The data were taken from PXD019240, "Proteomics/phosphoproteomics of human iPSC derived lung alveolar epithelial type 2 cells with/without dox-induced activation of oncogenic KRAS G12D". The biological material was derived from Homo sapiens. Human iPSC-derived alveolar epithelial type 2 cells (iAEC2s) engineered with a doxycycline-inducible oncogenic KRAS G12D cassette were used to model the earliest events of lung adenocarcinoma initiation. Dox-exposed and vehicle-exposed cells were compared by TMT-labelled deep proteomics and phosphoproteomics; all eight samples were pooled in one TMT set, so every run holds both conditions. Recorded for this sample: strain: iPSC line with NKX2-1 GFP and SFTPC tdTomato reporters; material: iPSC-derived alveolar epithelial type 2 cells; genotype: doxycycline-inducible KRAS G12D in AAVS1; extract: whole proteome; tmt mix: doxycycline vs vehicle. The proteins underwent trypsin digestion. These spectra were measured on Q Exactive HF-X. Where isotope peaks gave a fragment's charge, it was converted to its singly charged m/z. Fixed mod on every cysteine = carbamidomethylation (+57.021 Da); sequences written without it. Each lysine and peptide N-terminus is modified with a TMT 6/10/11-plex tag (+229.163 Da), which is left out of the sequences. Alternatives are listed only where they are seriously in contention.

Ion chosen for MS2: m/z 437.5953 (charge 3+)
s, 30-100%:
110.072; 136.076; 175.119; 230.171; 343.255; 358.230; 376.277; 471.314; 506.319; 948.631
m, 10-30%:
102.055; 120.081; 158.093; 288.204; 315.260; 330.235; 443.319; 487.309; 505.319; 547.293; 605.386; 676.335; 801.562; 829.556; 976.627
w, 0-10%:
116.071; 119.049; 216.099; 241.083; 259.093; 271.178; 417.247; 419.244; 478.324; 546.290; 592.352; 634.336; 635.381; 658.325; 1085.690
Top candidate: LYVNSEK
How sure: 99%
Chemical formula: C54[13C]8H101N11[15N]2O17
Monoisotopic mass: 1309.7647 Da
Precursor mass error: -0.5 ppm
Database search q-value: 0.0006
Protein: GTPase-activating protein and VPS9 domain-containing protein 1 (GAPVD1, Q14C86)
Species: Homo sapiens
Order not shown by the fragments: none
Labelled peaks: Imm-E = 102.055, Imm-Y = 136.076, intact tag = 230.171, a1 = 315.260, b1 = 343.255, y1 = 376.277, a2 = 478.324, y2-H2O = 487.309, y2 = 505.319, b2 = 506.319, y3 = 592.352, b3 = 605.386